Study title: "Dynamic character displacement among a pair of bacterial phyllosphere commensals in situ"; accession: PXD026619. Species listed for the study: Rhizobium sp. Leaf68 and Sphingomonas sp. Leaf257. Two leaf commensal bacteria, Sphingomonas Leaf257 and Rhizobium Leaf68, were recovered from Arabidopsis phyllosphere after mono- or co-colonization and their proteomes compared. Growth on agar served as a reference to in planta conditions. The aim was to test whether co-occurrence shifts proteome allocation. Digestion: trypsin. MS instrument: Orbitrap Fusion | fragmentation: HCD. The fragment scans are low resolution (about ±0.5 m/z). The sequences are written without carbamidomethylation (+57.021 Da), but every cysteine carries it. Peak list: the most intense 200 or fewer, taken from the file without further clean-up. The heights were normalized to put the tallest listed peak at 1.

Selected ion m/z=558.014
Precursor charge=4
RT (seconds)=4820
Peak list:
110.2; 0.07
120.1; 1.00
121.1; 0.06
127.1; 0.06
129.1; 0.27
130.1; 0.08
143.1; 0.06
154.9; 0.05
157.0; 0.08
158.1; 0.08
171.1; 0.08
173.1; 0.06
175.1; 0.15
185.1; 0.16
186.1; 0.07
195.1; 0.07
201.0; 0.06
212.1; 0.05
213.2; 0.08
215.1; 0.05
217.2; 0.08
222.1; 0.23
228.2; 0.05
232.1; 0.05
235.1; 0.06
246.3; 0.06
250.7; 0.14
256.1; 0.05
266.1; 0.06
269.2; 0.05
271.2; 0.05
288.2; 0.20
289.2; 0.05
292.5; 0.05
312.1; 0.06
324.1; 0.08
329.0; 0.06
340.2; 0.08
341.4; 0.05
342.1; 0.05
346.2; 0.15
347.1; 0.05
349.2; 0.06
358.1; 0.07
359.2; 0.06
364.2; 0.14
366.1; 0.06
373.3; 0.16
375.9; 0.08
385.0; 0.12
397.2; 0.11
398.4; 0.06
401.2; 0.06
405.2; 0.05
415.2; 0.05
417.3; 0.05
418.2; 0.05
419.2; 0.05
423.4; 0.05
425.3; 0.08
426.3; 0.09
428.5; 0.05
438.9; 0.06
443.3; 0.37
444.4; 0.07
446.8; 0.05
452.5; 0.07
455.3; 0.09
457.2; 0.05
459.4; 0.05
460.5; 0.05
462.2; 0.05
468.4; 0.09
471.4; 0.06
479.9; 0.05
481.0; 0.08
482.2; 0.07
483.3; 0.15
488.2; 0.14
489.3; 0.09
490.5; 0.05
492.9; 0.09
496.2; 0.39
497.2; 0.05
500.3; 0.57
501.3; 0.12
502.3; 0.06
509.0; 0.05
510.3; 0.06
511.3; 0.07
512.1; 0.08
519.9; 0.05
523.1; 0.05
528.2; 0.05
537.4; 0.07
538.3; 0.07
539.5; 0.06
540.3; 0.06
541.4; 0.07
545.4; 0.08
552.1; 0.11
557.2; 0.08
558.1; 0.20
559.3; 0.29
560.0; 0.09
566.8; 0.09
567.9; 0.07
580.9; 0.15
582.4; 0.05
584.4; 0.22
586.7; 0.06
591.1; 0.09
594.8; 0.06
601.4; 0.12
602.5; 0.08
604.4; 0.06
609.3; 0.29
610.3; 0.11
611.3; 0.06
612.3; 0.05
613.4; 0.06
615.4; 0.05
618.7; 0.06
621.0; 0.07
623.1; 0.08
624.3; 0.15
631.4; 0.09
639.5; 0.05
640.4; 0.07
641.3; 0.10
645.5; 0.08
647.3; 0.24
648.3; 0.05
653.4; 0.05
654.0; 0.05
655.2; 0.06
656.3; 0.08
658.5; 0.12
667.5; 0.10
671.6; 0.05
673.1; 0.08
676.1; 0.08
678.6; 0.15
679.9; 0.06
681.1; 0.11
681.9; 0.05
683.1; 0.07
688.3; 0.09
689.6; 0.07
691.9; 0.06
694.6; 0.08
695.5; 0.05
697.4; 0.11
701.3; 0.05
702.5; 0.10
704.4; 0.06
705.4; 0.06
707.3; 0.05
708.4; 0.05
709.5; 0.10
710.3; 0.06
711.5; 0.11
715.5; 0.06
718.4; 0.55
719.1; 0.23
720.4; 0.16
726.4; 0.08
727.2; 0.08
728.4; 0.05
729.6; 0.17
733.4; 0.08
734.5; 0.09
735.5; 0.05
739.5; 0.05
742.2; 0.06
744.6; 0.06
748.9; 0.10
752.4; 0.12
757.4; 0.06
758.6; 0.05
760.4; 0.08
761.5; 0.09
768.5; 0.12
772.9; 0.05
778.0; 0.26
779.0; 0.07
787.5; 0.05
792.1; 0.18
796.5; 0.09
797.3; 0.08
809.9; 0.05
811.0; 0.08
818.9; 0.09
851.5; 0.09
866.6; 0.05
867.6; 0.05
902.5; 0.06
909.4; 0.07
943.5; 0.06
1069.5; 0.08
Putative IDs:
1. HGAMVLVDEAHSMGFFGPNGR (near certain, 99%)
PTMs: none
Monoisotopic mass: 2228.0255 Da
Matched intensity: 29%
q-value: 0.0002
Observed mass: 2228.027 Da
Fragment ions: y1 175.1, y2 232.1, y3 346.2, y4 443.3, y5 500.3, y5^2 250.7, y6 647.3, y8 851.5, y10 1069.5, y14^2 761.5, y15^2 811.0, b2 195.1, b3 266.1, b4 397.2, b5 496.2, b6 609.3, b7 708.4, b11^2 580.9, b12^2 624.3, b14^2 718.4, b15^2 792.1, y5-17 483.3, b14-18^2 709.5, F immonium 120.1, y4 iso1 444.4, b5 iso1 497.2, y5 iso1 501.3, b6 iso1 610.3, y6 iso1 648.3